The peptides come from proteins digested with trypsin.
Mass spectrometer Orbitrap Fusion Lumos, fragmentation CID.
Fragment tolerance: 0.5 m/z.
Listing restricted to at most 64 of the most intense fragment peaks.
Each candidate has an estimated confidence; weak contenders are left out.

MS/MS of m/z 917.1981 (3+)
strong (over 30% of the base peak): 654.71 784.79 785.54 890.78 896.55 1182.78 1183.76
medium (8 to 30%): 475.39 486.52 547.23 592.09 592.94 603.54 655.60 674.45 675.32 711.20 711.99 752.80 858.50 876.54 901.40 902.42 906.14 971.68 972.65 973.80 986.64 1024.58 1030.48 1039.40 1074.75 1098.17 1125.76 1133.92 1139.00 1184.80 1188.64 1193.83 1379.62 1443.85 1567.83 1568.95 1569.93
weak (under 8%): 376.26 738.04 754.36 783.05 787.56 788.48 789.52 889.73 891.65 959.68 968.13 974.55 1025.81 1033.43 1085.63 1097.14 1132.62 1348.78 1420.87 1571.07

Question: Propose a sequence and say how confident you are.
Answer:
  (+229.16)-K(+229.16)LESYLDLM(+15.99)PNPSLAQVK(+229.16) (confident)

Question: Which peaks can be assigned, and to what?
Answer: 376.26: y1 +K(+229.16) | 475.39: y2 +V | 603.54: y3 +Q | 674.45: y4 +A | 787.56: y5 +L | 971.68: y7 +PS | 486.52: y7^2 | 1085.63: y8 +N | 1182.78: y9 +P | 592.09: y9^2 | 654.71: b7^2 | 1420.87: b8 +L | 711.20: b8^2 | 1567.83: b9 +M(+15.99) | 784.79: b9^2

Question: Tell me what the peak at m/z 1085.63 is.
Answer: The ion y8 accounts for m/z 1085.63: the last 8 residues (NPSLAQVK), charge 1+.

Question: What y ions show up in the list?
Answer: y1, y2, y3, y4, y5, y7, y8 and y9.

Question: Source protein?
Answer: HAUS augmin-like complex subunit 1 (HAUS1, Q96CS2), residues 237 to 254.